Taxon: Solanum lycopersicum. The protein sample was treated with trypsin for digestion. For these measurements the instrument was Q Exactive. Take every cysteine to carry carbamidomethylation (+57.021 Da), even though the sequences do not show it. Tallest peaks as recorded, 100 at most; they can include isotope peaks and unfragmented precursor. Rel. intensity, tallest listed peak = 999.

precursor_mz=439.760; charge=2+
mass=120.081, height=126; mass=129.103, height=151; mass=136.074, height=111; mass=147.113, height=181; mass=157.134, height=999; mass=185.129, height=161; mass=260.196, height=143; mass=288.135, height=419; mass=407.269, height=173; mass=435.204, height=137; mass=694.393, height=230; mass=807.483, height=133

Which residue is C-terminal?
K = lysine.

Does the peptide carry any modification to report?
No.

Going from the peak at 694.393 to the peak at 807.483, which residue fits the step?
gap=113.090; residue=leucine or isoleucine (L/I); residue mass=113.084

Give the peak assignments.
120.08  F immonium
129.10  y1-18
147.11  y1
157.13  a2
185.13  b2
260.20  y2
288.14  TW internal
407.27  y3
435.20  TWF internal
694.39  y5
807.48  y6

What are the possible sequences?
ALTWFLK
ID confidence: secure